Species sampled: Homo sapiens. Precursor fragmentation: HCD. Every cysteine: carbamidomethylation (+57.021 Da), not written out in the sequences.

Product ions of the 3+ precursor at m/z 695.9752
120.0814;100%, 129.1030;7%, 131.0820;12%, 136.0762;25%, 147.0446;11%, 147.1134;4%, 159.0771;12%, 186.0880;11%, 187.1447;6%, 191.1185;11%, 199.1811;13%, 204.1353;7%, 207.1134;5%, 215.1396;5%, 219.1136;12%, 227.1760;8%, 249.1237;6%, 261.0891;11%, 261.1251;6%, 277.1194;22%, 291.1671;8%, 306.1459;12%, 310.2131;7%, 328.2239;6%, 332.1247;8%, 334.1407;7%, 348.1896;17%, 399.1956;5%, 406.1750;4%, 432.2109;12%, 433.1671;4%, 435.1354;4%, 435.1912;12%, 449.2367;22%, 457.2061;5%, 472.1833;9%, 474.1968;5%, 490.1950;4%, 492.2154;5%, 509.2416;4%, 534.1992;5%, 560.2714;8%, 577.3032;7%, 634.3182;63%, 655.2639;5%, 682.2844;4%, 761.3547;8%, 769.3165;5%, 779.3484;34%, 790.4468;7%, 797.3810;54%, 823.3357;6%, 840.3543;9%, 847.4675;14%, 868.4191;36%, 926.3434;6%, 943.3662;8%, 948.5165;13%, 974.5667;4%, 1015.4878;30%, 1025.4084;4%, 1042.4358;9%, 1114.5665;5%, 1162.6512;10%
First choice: SCMSGYNGTIFAYGQTGSGK
Reliability: firm
Other possibilities: none
Modified residues: only the fixed ones | Molecular formula: C88H132N24O31S2 | Calculated monoisotopic mass: 2084.8932 Da | Precursor mass error: +5.1 ppm | Intensity explained: 57% | Bond coverage: 9 of 19 | Organism: Homo sapiens | Order taken from the database: S1-I10, G14-Q15
Peaks accounted for:
  120.08 imm(F)
  634.32 y(7)
  797.38 y(8)
  868.42 y(9)
  1015.49 y(10)
  136.08 imm(Y)
  449.24 y(5)
  348.19 y(4)
  159.08 int GT
  131.08 int GT-CO
  432.21 y(5)-NH3
  219.11 int FA
  186.09 int GQ
  191.12 int FA-CO
  560.27 y(6)-NH3
  291.17 y(3)
  204.14 y(2)
  129.10 y(1)-H2O
  187.14 int TI-CO
  215.14 int TI
  399.20 y(8)++
  147.11 y(1)